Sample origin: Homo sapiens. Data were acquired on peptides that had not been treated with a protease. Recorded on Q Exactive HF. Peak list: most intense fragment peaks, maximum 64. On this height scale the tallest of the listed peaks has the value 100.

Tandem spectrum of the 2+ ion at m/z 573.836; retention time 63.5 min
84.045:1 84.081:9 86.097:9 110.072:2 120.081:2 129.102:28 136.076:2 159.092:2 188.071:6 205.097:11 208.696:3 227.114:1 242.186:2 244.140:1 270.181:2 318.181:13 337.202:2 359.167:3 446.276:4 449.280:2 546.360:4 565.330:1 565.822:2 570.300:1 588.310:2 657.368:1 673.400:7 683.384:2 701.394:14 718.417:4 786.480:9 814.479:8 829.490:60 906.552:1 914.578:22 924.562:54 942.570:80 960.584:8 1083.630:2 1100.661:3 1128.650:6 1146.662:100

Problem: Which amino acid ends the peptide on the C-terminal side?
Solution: Tryptophan, symbol W.

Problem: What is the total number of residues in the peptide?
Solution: 9 residues in total.

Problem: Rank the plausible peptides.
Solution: SRDKTIKLW
Reliability: very strong, 99%

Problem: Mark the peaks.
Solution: 205.097 -> y1; 318.181 -> y2; 446.276 -> y3; 244.140 -> b2; 359.167 -> b3; 588.310 -> b5; 701.394 -> b6; 829.490 -> b7; 942.570 -> b8; 227.114 -> b2-NH3; 570.300 -> b5-H2O; 683.384 -> b6-H2O; 924.562 -> b8-H2O; 673.400 -> a6; 914.578 -> a8; 1146.662 -> precursor; 242.186 -> IK internal; 84.081 -> imm(K-NH3); 86.097 -> imm(L/I); 159.092 -> imm(W)

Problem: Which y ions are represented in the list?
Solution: y1, y2 and y3.

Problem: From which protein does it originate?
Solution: Small ribosomal subunit protein RACK1 (RACK1, P63244), residues 124 to 132.

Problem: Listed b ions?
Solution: b2, b3, b5, b6, b7 and b8.